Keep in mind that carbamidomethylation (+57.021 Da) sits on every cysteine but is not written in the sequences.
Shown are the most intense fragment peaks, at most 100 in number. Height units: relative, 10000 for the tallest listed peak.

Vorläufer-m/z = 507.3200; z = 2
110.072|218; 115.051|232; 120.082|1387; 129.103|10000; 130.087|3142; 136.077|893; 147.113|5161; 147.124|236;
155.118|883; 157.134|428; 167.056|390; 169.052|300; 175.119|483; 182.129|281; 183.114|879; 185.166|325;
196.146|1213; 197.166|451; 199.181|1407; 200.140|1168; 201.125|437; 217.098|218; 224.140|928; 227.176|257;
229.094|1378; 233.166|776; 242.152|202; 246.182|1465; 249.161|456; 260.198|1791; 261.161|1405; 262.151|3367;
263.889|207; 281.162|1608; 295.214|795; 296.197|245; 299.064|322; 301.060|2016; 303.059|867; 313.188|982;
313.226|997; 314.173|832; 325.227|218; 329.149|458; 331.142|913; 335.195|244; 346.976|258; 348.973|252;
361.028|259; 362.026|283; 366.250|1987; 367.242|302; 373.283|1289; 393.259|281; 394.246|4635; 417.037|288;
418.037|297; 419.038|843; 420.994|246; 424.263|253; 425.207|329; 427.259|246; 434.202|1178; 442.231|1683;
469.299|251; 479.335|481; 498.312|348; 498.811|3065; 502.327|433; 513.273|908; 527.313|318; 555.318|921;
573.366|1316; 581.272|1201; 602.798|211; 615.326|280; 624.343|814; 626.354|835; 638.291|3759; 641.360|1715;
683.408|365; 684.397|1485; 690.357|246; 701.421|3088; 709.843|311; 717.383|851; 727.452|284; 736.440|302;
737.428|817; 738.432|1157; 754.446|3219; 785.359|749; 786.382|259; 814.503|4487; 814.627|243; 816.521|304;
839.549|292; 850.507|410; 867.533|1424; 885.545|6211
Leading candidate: KAIQAELLK
Estimated confidence: strong
Calculated monoisotopic mass: 1012.6281 Da; Share of listed intensity explained: 55%
Ion assignments:
y1-H2O	129.103
y1-NH3	130.087
y1	147.113
b2-H2O	182.129
b2-NH3	183.114
int LL-CO	199.181
b2	200.140
int LL	227.176
int IQ	242.152
y2	260.198
b3-H2O	295.214
b3-NH3	296.197
int AIQ	313.188
b3	313.226
int AEL	314.173
int QAE	329.149
y3	373.283
b4-NH3	424.263
int AELL	427.259
int IQAE	442.231
precursor-H2O^2+	498.312
precursor-NH3^2+	498.811
y4	502.327
y5	573.366
b6-NH3	624.343
b6	641.360
y6-H2O	683.408
y6-NH3	684.397
y6	701.421
b7-H2O	736.440
b7-NH3	737.428
b7	754.446
y7	814.503
b8-NH3	850.507
b8	867.533
y8	885.545

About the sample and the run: The sample analysed here came from Homo sapiens. The data were collected using HCD fragmentation.